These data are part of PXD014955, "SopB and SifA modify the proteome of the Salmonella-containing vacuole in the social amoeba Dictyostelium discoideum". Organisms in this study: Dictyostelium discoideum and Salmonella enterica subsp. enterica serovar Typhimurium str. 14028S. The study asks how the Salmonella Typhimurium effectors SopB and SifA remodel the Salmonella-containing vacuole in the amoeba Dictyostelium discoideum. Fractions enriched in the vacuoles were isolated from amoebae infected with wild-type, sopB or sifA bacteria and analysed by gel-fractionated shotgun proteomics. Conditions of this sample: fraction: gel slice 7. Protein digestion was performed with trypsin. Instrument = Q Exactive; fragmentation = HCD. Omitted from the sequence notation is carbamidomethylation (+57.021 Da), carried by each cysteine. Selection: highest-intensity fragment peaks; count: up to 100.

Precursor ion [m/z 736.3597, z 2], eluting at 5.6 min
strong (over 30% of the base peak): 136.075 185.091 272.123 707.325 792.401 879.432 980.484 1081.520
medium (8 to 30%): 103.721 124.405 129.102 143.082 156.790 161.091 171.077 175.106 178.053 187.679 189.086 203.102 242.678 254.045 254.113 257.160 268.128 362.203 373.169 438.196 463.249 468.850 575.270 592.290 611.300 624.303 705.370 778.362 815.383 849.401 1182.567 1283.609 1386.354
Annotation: y3 +SQK 362.20; y4 +T 463.25; y5 +E 592.29; y6 +I 705.37; y7 +S 792.40; y8 +S 879.43; y9 +T 980.48; y10 +T 1081.52; y11 +T 1182.57; y12 +T 1283.61; b2 +ST 189.09; y1-18 129.10; y2-18 257.16; b2-18 171.08; b3-18 272.12; b4-18 373.17; b6-18 575.27; a2 161.09; int. TT-28 175.11; int. TT-18 185.09; int. TT 203.10
Putative IDs:
  STTTTTSSIETSQK, confident, 99%
Modified residues: none | Monoisotopic mass: 1470.7049 Da | Error: -0.1 ppm | Matched intensity: 63% | Bonds covered: 10 of 13 | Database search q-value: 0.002 | Organism: Dictyostelium discoideum | Observed mass: 1470.705 Da